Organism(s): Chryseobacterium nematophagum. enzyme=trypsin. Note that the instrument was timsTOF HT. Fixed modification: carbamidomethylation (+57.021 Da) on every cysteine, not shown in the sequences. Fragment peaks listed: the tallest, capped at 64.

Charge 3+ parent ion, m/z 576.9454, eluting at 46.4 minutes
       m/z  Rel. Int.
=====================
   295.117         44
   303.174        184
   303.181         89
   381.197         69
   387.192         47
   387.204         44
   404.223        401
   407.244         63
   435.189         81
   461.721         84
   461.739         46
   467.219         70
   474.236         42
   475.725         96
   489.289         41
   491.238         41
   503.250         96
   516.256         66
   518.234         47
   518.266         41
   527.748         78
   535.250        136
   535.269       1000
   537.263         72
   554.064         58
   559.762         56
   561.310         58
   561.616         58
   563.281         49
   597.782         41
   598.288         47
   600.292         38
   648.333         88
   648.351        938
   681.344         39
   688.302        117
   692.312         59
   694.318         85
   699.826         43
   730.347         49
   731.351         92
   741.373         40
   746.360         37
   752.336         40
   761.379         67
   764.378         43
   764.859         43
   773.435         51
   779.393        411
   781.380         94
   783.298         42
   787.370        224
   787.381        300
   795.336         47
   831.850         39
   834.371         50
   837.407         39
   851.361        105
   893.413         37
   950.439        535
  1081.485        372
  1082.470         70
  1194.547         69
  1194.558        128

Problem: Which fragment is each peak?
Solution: {"303.181": "y3", "404.223": "y4", "535.269": "y5", "648.351": "y6", "779.393": "y7", "764.378": "y13++", "516.256": "b5", "730.347": "b7", "787.370": "b8", "950.439": "b9", "475.725": "b9++", "1081.485": "b10", "1194.558": "b11", "597.782": "b11++", "387.204": "y4-NH3", "518.234": "y5-NH3", "761.379": "y7-H2O", "381.197": "y7-H2O++", "491.238": "y9-H2O++", "598.288": "y11-H2O++", "435.189": "internal-DVGY"}

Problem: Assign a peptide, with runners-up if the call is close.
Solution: GGSWKDVGYMLMTGAR [0.99]

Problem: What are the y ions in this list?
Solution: y3, y4, y5, y6, y7 and y13.

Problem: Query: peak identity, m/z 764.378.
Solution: m/z 764.378 is y13++: the last 13 residues (WKDVGYMLMTGAR), charge 2+.

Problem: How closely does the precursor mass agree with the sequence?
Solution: That is an error of +1.2 ppm, since the calculated m/z is 576.9447.